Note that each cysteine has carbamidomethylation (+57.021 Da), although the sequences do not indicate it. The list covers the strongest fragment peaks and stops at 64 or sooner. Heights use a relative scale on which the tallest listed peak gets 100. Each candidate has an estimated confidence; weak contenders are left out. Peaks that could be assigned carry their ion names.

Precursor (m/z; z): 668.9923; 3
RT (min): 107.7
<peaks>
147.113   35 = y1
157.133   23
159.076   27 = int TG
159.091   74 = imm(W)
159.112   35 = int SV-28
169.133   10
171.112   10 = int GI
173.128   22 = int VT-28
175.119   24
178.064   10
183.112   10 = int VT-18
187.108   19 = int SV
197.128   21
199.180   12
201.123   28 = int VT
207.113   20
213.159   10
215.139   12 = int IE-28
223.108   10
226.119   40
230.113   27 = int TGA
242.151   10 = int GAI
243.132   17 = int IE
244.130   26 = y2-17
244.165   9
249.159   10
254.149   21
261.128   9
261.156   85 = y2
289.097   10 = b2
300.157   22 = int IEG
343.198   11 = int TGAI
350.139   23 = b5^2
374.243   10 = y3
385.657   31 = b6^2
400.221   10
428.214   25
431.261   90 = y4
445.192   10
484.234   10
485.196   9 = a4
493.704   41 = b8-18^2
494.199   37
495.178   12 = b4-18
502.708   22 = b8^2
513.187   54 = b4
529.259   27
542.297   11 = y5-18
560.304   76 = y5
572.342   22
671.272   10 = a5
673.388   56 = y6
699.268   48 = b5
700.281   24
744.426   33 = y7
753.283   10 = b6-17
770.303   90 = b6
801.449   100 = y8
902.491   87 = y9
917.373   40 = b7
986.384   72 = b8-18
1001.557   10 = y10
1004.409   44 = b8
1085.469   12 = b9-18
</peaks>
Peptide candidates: {"CQSHWAFSVTGAIEGINK": "99%"}
Modified residues: only the fixed ones | Elemental formula: C88H133N25O27S | Monoisotopic mass: 2003.9523 Da | Error: +1.4 ppm | Backbone bonds with an ion: 15 of 17 | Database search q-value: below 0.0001 | Species: Glycine max | Residues whose order the peaks leave open: C1-Q2, S3-H4

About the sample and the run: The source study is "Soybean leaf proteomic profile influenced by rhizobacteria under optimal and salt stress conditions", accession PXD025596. In terms of species, the sample is from Glycine max. Sample details: material: leaf; setting: growth chamber, vermiculite; time: 28 days after planting. The sample was digested using trypsin. MS used: Q Exactive HF.